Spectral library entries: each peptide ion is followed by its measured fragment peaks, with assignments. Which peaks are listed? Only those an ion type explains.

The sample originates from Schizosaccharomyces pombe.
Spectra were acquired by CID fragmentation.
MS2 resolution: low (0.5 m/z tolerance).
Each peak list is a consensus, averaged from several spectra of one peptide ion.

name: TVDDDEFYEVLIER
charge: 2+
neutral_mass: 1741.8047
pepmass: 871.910
# Product m/z;intensity;ion
304.3;19;y(2)
417.3;64;y(3)
530.4;100;y(4)
531.4;17;y(4) isotope
629.4;48;y(5)
630.4;15;y(5) isotope
657.3;19;b(6)-H2O
675.4;18;b(6)
740.4;15;y(6)-H2O
758.5;71;y(6)
759.4;17;y(6) isotope
772.0;9;y(12)(2+)
804.3;31;b(7)-H2O
822.3;19;b(7)
863.0;15;prec-H2O(2+)
921.5;93;y(7)
922.6;29;y(7) isotope
967.5;24;b(8)-H2O
968.5;10;b(8)-H2O isotope
1068.5;71;y(8)
1069.5;22;y(8) isotope
1114.3;17;b(9)
1115.2;10;b(9) isotope
1197.6;26;y(9)
1198.5;15;y(9) isotope
1213.4;22;b(10)
1214.4;13;b(10) isotope
1312.6;19;y(10)
1326.5;16;b(11)
1421.5;17;b(12)-H2O
1427.6;14;y(11)
1439.6;14;b(12)
1440.5;15;b(12) isotope
1542.6;78;y(12)
1543.7;36;y(12) isotope
1568.6;11;b(13)
Match probability: 99%

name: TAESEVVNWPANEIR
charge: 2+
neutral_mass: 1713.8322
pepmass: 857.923
# Product m/z;intensity;ion
288.2;2;y(2)
417.4;4;y(3)
518.1;3;b(5)
531.4;5;y(4)
599.4;8;y(10)(2+) or b(6)-H2O
617.2;6;b(6)
682.3;2;y(6)-NH3
698.4;14;b(7)-H2O or y(12)-H2O(2+)
699.4;100;y(6)
700.3;18;y(6) isotope
716.3;9;b(7)
772.0;3;y(13)(2+)
812.3;9;b(8)-H2O
813.4;12;b(8)-NH3
814.6;4;b(8)-NH3 isotope
830.4;5;b(8)
885.5;37;y(7)
886.5;9;y(7) isotope
998.5;16;b(9)-H2O
999.4;57;y(8)
1000.4;14;y(8) isotope
1016.4;35;b(9)
1017.4;10;b(9) isotope
1081.5;3;y(9)-NH3
1098.5;22;y(9)
1099.4;6;y(9) isotope
1184.6;3;b(11)
1197.6;8;y(10)
1198.5;4;y(10) isotope
1427.5;4;b(13)
1428.4;3;b(13) isotope
1540.6;5;b(14)
1541.6;3;b(14) isotope
Match probability: 99%

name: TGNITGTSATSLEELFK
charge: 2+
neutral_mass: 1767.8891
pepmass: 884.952
# Product m/z;intensity;ion
358.2;14;a(4)
386.4;15;b(4)
536.4;19;y(4)
627.3;15;b(7)-H2O
665.5;28;y(5)
715.3;17;b(8)-NH3
732.4;15;b(8)
778.5;25;y(6)
785.4;20;b(9)-H2O
834.4;14;y(16)(2+)
865.5;56;y(7)
876.0;39;prec-H2O(2+)
904.6;12;b(10)
966.5;72;y(8)
967.5;23;y(8) isotope
991.4;15;b(11)
1037.6;56;y(9)
1038.6;21;y(9) isotope
1086.4;16;b(12)-H2O
1104.5;13;b(12)
1124.5;69;y(10)
1125.7;20;y(10) isotope
1225.6;26;y(11)
1233.5;13;b(13)
1264.6;26;y(12)-H2O
1282.6;89;y(12)
1283.7;22;y(12) isotope
1365.6;29;y(13)-H2O
1366.6;14;y(13)-H2O isotope
1383.5;100;y(13)
1384.7;32;y(13) isotope
1496.7;13;y(14)
1604.7;13;b(16)-H2O
1605.5;15;b(16)-H2O isotope
1622.7;17;b(16)
Match probability: 99%

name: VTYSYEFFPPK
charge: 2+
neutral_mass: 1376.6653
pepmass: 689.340
# Product m/z;intensity;ion
341.3;100;y(3)
488.5;18;y(4)
589.3;29;y(9)(2+)
635.4;16;y(5)
680.4;100;prec-H2O(2+)
725.3;9;b(6)-H2O
764.4;21;y(6)
765.5;9;y(6) isotope
927.5;29;y(7)
928.4;8;y(7) isotope
1014.4;30;y(8)
1015.6;7;y(8) isotope
1037.4;60;b(8)
1038.4;20;b(8) isotope
1177.5;74;y(9)
1178.3;32;y(9) isotope
Match probability: 99%

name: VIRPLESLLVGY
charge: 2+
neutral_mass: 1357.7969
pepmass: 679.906
# Product m/z;intensity;ion
239.1;3;y(2)
338.2;6;y(3)
369.3;6;b(3)
511.3;24;b(9)(2+)
546.4;2;y(5)-H2O
560.9;100;b(10)(2+)
589.4;36;b(11)(2+)
651.4;5;y(6)
670.8;13;prec-H2O(2+)
708.4;6;b(6)
795.4;3;b(7)
908.5;12;b(8)
990.5;7;y(9)
1021.6;38;b(9)
1022.7;4;b(9) isotope
1120.7;21;b(10)
1121.8;3;b(10) isotope
1146.6;2;y(10)
1177.7;3;b(11)
Match probability: 99%